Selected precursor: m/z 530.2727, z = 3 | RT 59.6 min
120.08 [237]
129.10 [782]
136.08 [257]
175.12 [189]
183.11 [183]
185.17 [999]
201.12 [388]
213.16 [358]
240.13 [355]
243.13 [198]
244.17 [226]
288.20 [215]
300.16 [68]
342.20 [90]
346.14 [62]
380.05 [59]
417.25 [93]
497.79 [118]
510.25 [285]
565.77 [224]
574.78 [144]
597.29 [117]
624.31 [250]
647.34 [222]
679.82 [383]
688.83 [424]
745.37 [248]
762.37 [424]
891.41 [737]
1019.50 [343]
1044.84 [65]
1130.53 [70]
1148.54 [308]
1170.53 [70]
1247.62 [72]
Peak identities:
m/z 175.12: y1 +R
m/z 288.20: y2 +L
m/z 417.25: y3 +E
m/z 647.34: y5 +TE
m/z 762.37: y6 +D
m/z 891.41: y7 +E
m/z 1019.50: y8 +K
m/z 510.25: y8++
m/z 1148.54: y9 +E
m/z 574.78: y9++
m/z 1247.62: y10 +V
m/z 624.31: y10++
m/z 688.83: y11++ +E
m/z 745.37: y12++ +L
m/z 213.16: b2 +VL
m/z 342.20: b3 +E
m/z 1130.53: y9-H2O
m/z 565.77: y9-H2O++
m/z 679.82: y11-H2O++
m/z 185.17: a2
m/z 243.13: int LE
Putative IDs:
* VLEVEKEDTEELR [99%]
Modified residues: none
Molecular formula: C67H113N17O27
Calculated mass: 1587.7992 Da
Precursor mass error: -1.8 ppm
Explained intensity: 68%
Precursor neutral mass: 1587.796 Da
Order not fixed by the main ion series: T9-E10

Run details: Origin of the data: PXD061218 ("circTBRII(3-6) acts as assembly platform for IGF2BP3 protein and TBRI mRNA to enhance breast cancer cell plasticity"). The material is from Homo sapiens. Conditions of this sample: strain: MDA-MB-231; material: cell lysate; extract: RNA pull-down with biotinylated antisense probe, on-bead tryptic digest. Proteolysis: trypsin. Run on Orbitrap Exploris 480, fragmented with HCD.